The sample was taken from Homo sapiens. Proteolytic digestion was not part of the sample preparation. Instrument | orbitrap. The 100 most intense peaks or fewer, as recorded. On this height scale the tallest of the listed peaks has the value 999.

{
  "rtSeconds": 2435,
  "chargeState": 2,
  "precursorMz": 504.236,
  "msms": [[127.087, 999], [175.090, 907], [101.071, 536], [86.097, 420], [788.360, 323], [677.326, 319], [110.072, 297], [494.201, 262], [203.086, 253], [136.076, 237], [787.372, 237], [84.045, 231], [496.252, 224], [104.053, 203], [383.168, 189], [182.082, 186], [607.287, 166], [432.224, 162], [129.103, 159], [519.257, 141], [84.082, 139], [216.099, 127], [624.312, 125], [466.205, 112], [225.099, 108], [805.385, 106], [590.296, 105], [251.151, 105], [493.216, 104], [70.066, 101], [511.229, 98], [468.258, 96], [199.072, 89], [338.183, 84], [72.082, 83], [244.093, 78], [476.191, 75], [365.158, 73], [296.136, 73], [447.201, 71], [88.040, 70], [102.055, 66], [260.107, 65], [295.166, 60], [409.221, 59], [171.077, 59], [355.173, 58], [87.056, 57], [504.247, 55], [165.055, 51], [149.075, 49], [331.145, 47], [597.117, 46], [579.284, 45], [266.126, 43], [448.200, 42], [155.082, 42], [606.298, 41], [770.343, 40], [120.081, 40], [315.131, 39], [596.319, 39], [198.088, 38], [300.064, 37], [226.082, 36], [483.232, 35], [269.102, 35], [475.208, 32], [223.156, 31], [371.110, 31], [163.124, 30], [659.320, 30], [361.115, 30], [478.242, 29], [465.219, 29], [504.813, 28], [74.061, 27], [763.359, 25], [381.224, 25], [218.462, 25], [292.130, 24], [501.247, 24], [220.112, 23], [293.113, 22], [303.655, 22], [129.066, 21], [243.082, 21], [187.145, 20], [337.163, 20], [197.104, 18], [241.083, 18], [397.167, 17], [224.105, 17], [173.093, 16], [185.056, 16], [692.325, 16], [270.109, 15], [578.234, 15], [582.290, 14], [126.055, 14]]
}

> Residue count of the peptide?
9 residues long.

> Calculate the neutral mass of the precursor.
M = (m/z − 1.00728) × 2 = 1006.457 Da.

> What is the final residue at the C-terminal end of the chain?
The residue is tyrosine (Y).

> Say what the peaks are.
182.082 = y(1); 295.166 = y(2); 432.224 = y(3); 519.257 = y(4); 590.296 = y(5); 677.326 = y(6); 805.385 = y(7); 203.086 = b(2); 331.145 = b(3); 501.247 = y(4)-H2O; 659.320 = y(6)-H2O; 787.372 = y(7)-H2O; 788.360 = y(7)-NH3; 175.090 = a(2); 296.136 = int(ASH); 338.183 = int(SHL); 383.168 = int(SASH); 409.221 = int(ASHL); 84.045 = Q-NH3 immonium; 86.097 = L/I immonium; 101.071 = Q immonium; 104.053 = M immonium; 110.072 = H immonium; 136.076 = Y immonium

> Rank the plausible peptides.
1. AMQSASHLY - very strong

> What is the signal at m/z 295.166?
m/z 295.166 is due to y(2), that is, the last 2 residues (LY), charge 1+.